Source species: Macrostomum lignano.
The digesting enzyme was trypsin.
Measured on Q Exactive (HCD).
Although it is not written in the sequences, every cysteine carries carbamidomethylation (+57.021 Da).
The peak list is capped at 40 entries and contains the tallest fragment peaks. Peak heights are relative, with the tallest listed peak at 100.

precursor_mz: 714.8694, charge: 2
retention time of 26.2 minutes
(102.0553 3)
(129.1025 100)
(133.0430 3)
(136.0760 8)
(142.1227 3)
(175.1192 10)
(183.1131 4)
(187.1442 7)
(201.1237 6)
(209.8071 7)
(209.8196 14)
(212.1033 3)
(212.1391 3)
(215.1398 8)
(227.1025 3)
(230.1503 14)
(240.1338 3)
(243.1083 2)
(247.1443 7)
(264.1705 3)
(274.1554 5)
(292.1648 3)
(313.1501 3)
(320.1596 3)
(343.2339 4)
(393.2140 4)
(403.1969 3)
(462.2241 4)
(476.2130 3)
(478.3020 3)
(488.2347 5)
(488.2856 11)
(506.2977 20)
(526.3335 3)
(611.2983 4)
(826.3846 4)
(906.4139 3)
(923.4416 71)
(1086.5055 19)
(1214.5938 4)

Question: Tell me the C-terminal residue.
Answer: Arginine [R].

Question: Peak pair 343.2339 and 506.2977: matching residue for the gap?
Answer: Measured gap 163.0638 versus residue mass 163.0633: a match to tyrosine (Y).

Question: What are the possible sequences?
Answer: LTKYPNTYICR (99%)

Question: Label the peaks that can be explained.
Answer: imm(C(cam)) at 133.0430; imm(Y) at 136.0760; y_1 at 175.1192; a_2 at 187.1442; internal-PN at 212.1033; internal-TK-H2O at 212.1391; b_2 at 215.1398; internal-TK at 230.1503; internal-KY-CO at 264.1705; internal-KY at 292.1648; internal-PNT at 313.1501; b_3 at 343.2339; internal-TKY at 393.2140; y_7 2+ at 462.2241; internal-YPNT at 476.2130; a_4 at 478.3020; b_4-H2O at 488.2856; b_4 at 506.2977; y_4 at 611.2983; y_6 at 826.3846; y_7-NH3 at 906.4139; y_7 at 923.4416; y_8 at 1086.5055; y_9 at 1214.5938

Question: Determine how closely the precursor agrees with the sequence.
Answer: The calculated value is m/z 714.8688, and the resulting error is +0.8 ppm.

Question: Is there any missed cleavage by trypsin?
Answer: 1 found, after K3.